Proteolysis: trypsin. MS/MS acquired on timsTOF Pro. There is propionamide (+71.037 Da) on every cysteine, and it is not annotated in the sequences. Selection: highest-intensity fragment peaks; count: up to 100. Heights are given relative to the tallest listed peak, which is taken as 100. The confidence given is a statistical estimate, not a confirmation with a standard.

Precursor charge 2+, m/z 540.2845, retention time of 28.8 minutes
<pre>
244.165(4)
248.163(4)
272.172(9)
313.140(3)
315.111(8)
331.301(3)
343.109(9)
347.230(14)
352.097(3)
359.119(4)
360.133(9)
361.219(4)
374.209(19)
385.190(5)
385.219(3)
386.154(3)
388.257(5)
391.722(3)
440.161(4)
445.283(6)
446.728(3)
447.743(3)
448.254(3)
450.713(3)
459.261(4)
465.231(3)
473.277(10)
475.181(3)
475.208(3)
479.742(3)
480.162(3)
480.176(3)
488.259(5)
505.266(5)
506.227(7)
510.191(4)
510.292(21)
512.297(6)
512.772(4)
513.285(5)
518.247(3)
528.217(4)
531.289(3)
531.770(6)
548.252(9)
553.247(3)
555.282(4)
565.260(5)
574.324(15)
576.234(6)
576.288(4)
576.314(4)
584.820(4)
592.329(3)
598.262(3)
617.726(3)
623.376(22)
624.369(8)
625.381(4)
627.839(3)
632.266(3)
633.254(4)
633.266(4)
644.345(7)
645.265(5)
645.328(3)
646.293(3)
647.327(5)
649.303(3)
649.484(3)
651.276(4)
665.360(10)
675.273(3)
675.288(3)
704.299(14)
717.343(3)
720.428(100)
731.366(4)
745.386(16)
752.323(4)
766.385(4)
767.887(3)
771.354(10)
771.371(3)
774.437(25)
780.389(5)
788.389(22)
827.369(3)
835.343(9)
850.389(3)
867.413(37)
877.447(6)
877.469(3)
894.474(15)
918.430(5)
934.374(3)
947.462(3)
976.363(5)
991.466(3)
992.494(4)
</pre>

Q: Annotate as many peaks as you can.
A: 248.163 [y2+], 347.230 [y3+], 510.292 [y4+], 623.376 [y5+], 720.428 [y6+], 894.474 [y7+], 447.743 [y7++], 360.133 [b3+], 877.447 [y7-NH3+], 343.109 [b3-NH3+], 440.161 [b4-NH3+], 553.247 [b5-NH3+], 531.770 [parent-NH3++], 374.209 [PLY internal], 385.190 [CPL internal], 473.277 [PLYV internal], 548.252 [CPLY internal], 574.324 [PLYVT internal]

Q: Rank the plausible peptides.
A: ANCPLYVTK
ID confidence: almost certain